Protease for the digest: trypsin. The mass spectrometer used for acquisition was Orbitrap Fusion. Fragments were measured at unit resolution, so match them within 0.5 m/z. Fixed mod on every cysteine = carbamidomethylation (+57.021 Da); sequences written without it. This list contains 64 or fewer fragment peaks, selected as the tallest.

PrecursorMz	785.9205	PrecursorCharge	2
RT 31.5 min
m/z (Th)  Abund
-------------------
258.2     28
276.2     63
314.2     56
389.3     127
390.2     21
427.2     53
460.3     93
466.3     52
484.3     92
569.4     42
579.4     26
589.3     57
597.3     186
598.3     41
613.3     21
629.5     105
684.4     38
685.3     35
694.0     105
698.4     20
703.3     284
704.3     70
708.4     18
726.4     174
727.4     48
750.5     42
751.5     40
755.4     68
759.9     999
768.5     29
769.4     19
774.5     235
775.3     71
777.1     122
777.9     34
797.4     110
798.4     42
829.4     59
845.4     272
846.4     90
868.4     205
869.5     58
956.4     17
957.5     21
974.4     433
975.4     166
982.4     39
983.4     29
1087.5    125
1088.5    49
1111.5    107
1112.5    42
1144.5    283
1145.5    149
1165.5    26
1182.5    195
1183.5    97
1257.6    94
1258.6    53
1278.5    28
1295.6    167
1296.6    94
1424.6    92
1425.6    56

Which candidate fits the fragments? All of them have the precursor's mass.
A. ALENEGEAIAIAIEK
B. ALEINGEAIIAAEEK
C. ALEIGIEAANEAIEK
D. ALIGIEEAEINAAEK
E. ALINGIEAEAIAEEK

C fits best.

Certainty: 0.99
Annotation: 258.2 -> y2-H2O | 276.2 -> y2 | 314.2 -> b3 | 389.3 -> y3 | 390.2 -> y3 isotope | 427.2 -> b4 | 460.3 -> y4 | 466.3 -> b5-H2O | 484.3 -> b5 | 569.4 -> a6 | 579.4 -> b6-H2O | 589.3 -> y5 | 597.3 -> b6 | 598.3 -> b6 isotope | 629.5 -> y12^2+ | 694.0 -> y13^2+ | 703.3 -> y6 | 704.3 -> y6 isotope | 708.4 -> b7-H2O | 726.4 -> b7 | 727.4 -> b7 isotope | 750.5 -> y14^2+ | 774.5 -> y7 | 775.3 -> y7 isotope | 777.1 -> precursor-H2O^2+ | 797.4 -> b8 | 798.4 -> b8 isotope | 845.4 -> y8 | 846.4 -> y8 isotope | 868.4 -> b9 | 869.5 -> b9 isotope | 956.4 -> y9-H2O | 957.5 -> y9-NH3 | 974.4 -> y9 | 975.4 -> y9 isotope | 982.4 -> b10 | 983.4 -> b10 isotope | 1087.5 -> y10 | 1088.5 -> y10 isotope | 1111.5 -> b11 | 1112.5 -> b11 isotope | 1144.5 -> y11 | 1145.5 -> y11 isotope | 1165.5 -> b12-NH3 | 1182.5 -> b12 | 1183.5 -> b12 isotope | 1257.6 -> y12 | 1258.6 -> y12 isotope | 1295.6 -> b13 | 1296.6 -> b13 isotope | 1424.6 -> b14 | 1425.6 -> b14 isotope